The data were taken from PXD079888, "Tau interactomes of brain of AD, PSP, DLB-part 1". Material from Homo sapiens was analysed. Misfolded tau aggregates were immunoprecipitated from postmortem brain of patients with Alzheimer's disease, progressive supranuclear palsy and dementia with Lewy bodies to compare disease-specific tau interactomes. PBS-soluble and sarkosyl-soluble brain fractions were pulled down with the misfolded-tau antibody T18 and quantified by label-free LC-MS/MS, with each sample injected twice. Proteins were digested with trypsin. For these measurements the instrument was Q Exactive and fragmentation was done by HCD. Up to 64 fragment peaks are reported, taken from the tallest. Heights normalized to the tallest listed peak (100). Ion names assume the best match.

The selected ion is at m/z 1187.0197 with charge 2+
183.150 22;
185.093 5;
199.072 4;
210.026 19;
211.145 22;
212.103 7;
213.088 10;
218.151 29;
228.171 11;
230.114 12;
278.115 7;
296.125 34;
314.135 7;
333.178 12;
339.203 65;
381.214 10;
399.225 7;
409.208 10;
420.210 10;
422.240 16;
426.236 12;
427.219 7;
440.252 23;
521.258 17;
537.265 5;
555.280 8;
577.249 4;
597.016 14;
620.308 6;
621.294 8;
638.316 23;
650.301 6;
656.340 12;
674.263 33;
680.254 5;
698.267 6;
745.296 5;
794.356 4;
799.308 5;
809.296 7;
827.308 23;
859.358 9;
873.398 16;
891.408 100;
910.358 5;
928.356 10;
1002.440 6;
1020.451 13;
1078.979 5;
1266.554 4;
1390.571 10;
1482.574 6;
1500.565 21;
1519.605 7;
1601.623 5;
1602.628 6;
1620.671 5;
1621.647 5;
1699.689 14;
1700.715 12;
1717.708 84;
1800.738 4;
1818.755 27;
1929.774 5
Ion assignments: y2 +AK at 218.151 | y3 +D at 333.178 | y4 +S at 420.210 | y5 +T at 521.258 | y6 +E at 650.301 | y8 +GS at 794.356 | y9 +P at 891.408 | y10 +E at 1020.451 | y14 at 1390.571 | y15 +E at 1519.605 | y17 +PT at 1717.708 | y17 2+ at 859.358 | y18 +T at 1818.755 | y21 2+ +PLQ at 1078.979 | b3 +ESP at 314.135 | b4 +L at 427.219 | b5 +Q at 555.280 | y9-H2O at 873.398 | y10-H2O at 1002.440 | y17-H2O at 1699.689 | y18-H2O at 1800.738 | y19-NH3 at 1929.774 | b2-H2O at 199.072 | b3-H2O at 296.125 | b4-H2O at 409.208 | b5-H2O at 537.265 | b6-H2O at 638.316 | a4 at 399.225 | int. PL-CO at 183.150 | int. SP at 185.093 | int. PL at 211.145 | int. QT-H2O at 212.103 | int. QT at 230.114 | int. PLQ at 339.203 | int. SPLQ at 426.236 | int. PLQT at 440.252
Putative peptide: ESPLQTPTED[-18.0106]GSEEPGSETSDAK, probability 65%; ESPLQTPTEDGS[-18.0106]EEPGSETSDAK, probability 20%; ESPLQTPTEDGSE[-18.0106]EPGSETSDAK, probability 5%
The site of the modification is ambiguous.
Observed mass: 2372.025 Da